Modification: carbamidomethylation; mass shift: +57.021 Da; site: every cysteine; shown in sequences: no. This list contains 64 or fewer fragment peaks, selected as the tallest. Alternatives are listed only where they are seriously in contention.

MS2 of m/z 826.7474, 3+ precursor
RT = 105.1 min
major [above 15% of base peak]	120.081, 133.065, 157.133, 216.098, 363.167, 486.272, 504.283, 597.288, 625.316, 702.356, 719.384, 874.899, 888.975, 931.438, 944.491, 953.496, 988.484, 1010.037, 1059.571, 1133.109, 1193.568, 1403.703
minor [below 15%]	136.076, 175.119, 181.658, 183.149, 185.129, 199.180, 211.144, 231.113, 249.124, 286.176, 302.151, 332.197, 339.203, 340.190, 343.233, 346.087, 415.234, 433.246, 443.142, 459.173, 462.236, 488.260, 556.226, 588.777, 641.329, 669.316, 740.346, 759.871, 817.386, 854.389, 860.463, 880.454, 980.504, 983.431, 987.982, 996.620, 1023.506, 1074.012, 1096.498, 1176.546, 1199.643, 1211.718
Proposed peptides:
1. ALFTAIIDDDPLPLENDHNAQR (prob. 99%)
Theoretical neutral mass: 2477.2187 Da; Precursor error: +0.7 ppm; Intensity explained: 52%; Bonds covered: 16 of 21; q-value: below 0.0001; Protein: Conserved protein (Rv0822c, I6WZI4); Organism: Mycobacterium tuberculosis
Peak identities: {"1193.568": "y10", "597.288": "y10(2+)", "702.356": "y12(2+)", "120.081": "Imm-F", "931.438": "y16(2+)", "486.272": "b5-H2O", "157.133": "a2", "625.316": "y5", "874.899": "y15(2+)", "1403.703": "y12", "988.484": "y17(2+) iso1", "504.283": "b5", "433.246": "b4", "854.389": "y7", "183.149": "PL-CO internal", "175.119": "y1", "185.129": "b2", "415.234": "b4-H2O", "983.431": "y8", "588.777": "y10-NH3(2+)", "459.173": "IDDD internal", "211.144": "PL internal", "740.346": "y6", "443.142": "DDDP internal", "987.982": "y17(2+)", "759.871": "y13(2+)", "231.113": "FT-H2O internal", "249.124": "FT internal", "1023.506": "y18(2+)", "817.386": "y14(2+)", "1176.546": "y10-NH3", "488.260": "y4", "332.197": "b3", "340.190": "PLE internal", "346.087": "DDD internal", "286.176": "TAI internal"}

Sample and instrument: The sample originates from Mycobacterium tuberculosis H37Rv. Enzyme used for proteolysis: trypsin. MS used: Orbitrap Eclipse.